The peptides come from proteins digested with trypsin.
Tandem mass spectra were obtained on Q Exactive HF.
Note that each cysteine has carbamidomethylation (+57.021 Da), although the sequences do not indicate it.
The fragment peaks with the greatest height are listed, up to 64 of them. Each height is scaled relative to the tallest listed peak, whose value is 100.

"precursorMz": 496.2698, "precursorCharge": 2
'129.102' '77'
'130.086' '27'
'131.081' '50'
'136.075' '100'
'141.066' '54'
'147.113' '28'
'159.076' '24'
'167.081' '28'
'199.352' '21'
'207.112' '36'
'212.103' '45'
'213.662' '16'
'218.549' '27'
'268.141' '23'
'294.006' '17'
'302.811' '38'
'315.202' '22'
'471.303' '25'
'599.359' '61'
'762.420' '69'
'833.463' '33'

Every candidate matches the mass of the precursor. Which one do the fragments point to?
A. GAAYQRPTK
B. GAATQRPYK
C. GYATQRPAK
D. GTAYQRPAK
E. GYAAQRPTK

The peptide is GTAYQRPAK (D).

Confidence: very high, 99%
Labelled peaks:
y1-H2O 129.102
y1-NH3 130.086
a2 131.081
immonium Y 136.075
b2-H2O 141.066
y1 147.113
b2 159.076
b3-H2O 212.103
y3 315.202
y4 471.303
y5 599.359
y6 762.420
y7 833.463